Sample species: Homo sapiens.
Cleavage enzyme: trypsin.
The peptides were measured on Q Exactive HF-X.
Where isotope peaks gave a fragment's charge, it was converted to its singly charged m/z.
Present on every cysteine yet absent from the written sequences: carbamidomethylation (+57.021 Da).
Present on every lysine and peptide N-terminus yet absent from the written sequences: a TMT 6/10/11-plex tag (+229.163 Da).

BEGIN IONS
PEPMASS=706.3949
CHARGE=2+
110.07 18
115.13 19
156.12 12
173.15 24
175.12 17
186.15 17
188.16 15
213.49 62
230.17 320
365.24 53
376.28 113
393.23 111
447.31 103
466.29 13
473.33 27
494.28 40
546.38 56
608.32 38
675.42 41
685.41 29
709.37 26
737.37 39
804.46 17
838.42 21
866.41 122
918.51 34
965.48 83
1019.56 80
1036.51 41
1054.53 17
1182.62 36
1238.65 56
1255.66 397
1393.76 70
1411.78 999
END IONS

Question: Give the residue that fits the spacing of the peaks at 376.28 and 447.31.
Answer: A residue mass of 71.04, that of alanine (A), matches the observed gap of 71.03.

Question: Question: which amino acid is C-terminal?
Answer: Lysine, written K.

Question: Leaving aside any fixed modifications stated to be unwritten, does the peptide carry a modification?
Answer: No modification to report.

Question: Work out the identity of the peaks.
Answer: 376.28 (y1 +K); 447.31 (y2 +A); 546.38 (y3 +V); 675.42 (y4 +E); 804.46 (y5 +E); 918.51 (y6 +N); 1019.56 (y7 +T); 393.23 (b1 +Y); 494.28 (b2 +T); 608.32 (b3 +N); 737.37 (b4 +E); 866.41 (b5 +E); 965.48 (b6 +V); 1036.51 (b7 +A); 365.24 (a1); 466.29 (a2); 709.37 (a4); 838.42 (a5); 1411.78 (precursor); 230.17 (whole tag)

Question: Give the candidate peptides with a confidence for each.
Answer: YTNEEVAK
Confidence: almost certain

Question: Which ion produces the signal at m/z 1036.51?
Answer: At m/z 1036.51 the ion is b7, which denotes the first 7 residues (YTNEEVA), charge 1+.

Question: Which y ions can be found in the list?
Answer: y1, y2, y3, y4, y5, y6 and y7.

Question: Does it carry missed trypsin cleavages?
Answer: None.